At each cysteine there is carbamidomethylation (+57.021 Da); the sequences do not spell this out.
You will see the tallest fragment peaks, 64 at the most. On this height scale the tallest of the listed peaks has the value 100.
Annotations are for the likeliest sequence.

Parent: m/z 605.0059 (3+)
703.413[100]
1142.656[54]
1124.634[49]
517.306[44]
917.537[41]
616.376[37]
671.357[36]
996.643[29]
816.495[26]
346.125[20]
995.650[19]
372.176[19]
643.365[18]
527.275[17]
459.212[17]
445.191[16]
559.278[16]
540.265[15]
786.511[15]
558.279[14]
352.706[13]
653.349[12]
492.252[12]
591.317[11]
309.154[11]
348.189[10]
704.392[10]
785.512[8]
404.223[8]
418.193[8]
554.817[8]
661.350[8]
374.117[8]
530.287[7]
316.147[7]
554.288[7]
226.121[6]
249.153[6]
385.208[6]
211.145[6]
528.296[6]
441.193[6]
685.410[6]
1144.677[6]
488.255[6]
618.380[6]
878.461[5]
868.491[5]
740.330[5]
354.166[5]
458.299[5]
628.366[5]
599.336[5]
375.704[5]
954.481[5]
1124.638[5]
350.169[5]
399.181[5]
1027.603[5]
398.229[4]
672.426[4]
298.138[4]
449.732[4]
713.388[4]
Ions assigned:
- y3, 404.22
- y4, 517.31
- y5, 616.38
- y6, 703.41
- y7, 816.50
- y8, 917.54
- y10, 1142.66
- y11++, 628.37
- b3, 316.15
- b4, 445.19
- b5, 558.28
- b6, 671.36
- y6-H2O, 685.41
- y9-H2O, 1027.60
- y10-H2O, 1124.64
- b3-H2O, 298.14
- b5-H2O, 540.27
- b6-H2O, 653.35
- b8-H2O, 878.46
- a6, 643.37
- prec-NH3+++, 599.34
- internal-SEE, 346.13
- internal-EEI-H2O, 354.17
- internal-EEI, 372.18
Candidates, best first: {"VSEEILPQTLSVLQTR": 0.99}
Modifications: none
Formula: C79H137N21O27
Precursor mass error: -1.9 ppm
Matched intensity: 57%
Bonds covered: 10 of 15
Source protein: Glycine dehydrogenase (decarboxylating) (gcvP, A5FMT0)
Species: Flavobacterium johnsoniae
Precursor neutral mass: 1811.996 Da
Peptide ends: one end was not made by the enzyme
Residues the ladder does not order: V1-E3, P7-Q8, Q14-R16

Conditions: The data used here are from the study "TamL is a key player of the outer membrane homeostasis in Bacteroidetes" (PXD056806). Sample organism: Flavobacterium johnsoniae. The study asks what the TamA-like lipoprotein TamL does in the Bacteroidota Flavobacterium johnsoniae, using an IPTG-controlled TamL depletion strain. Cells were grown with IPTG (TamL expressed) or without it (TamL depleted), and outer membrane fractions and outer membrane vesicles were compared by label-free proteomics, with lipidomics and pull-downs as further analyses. Conditions of this sample: medium: CYE medium. Digestion of the proteins employed trypsin. What were the spectra measured on? timsTOF Pro.